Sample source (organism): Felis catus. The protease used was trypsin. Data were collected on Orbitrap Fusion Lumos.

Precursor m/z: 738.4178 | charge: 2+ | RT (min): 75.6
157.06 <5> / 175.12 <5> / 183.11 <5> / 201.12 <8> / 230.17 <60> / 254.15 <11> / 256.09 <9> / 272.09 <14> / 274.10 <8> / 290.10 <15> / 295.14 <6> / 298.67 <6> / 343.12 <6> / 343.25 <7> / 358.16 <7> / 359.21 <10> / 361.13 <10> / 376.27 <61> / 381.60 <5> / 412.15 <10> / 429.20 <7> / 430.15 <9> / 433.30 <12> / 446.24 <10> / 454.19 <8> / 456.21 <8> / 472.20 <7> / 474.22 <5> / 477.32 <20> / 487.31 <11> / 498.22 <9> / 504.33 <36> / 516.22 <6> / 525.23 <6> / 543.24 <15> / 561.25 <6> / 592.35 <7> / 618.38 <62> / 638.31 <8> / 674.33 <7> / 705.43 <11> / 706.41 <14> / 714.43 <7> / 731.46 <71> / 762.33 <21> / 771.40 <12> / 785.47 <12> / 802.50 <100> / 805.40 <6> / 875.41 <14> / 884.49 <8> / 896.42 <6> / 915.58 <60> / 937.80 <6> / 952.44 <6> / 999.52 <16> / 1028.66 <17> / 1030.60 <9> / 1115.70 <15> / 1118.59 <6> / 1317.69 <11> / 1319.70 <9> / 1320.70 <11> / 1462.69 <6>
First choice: SSDASLLALNQK[TMT6plex] - very strong
Molecular formula: C60[13C]4H111N16[15N]O22 | Calculated monoisotopic mass: 1474.8194 Da | Precursor error: +1.1 ppm | Cleavages seen: 9 of 11 | Protein: Plasmalemma vesicle associated protein (PLVAP, A0ABI8A7S7) | Location: 152-163
Ions assigned: b2-18 = 157.06, internal SL-18 = 183.11, internal SL = 201.12, tag ion = 230.17, internal SDA-18 = 256.09, b3-18 = 272.09, internal SDA = 274.10, b3 = 290.10, b4-18 = 343.12, b4 = 361.13, y1 = 376.27, b5-18 = 430.15, y2-17 = 487.31, y2 = 504.33, b6-18 = 543.24, b6 = 561.25, y3 = 618.38, b7 = 674.33, y4-17 = 714.43, y4 = 731.46, y5-17 = 785.47, y5 = 802.50, y6 = 915.58, y7 = 1028.66, y8 = 1115.70